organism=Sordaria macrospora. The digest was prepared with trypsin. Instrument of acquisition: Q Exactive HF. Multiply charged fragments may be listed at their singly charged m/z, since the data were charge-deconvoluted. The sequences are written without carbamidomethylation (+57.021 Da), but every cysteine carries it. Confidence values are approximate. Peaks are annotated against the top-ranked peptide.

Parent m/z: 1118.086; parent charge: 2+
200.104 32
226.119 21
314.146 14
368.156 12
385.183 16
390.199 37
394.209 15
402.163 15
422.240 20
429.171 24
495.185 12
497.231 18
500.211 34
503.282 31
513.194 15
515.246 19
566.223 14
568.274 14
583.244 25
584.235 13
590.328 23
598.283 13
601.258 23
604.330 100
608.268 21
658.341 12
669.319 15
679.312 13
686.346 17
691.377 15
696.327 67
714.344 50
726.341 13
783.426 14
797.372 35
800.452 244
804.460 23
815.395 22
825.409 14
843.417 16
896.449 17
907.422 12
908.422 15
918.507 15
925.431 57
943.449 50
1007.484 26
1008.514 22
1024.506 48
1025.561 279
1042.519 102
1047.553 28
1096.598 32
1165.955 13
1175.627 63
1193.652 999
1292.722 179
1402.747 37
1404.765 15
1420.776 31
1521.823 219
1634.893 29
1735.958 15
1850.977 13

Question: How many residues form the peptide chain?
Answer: Its length is 21 residues.

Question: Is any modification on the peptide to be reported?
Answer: Nope.

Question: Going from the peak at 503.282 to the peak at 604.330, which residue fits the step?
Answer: Subtraction gives 101.048, which matches the residue mass of threonine (T) (101.048).

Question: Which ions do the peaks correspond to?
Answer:
* 200.104 = b2+
* 226.119 = int(PQ)
* 314.146 = int(QGQ)
* 368.156 = b4-NH3+
* 385.183 = b4+
* 390.199 = y3+
* 394.209 = int(PAPQ)
* 402.163 = int(GQDT)
* 422.240 = int(PQPV)
* 429.171 = int(QGQD)
* 500.211 = b5+
* 503.282 = y4+
* 583.244 = b6-H2O+
* 584.235 = b6-NH3+
* 590.328 = int(PAPQPV)
* 601.258 = b6+
* 604.330 = y5+
* 686.346 = a7+
* 696.327 = b7-H2O+
* 714.344 = b7+
* 783.426 = y7-NH3+
* 797.372 = b8-H2O+
* 800.452 = y7+
* 815.395 = b8+
* 925.431 = b9-H2O+
* 943.449 = b9+
* 1024.506 = b10-H2O+
* 1025.561 = y9+
* 1042.519 = b10+
* 1096.598 = y10+
* 1193.652 = y11+
* 1292.722 = y12+
* 1420.776 = y13+
* 1521.823 = y14+
* 1634.893 = y15+
* 1735.958 = y16+
* 1850.977 = y17+

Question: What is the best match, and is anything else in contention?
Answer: AQGQDTITQVPAPQPVTLNEK (very high)

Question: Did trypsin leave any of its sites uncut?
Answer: There are none.

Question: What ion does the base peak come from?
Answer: The identity of the m/z 1193.652 peak is y11+: the last 11 residues (PAPQPVTLNEK), charge 1+.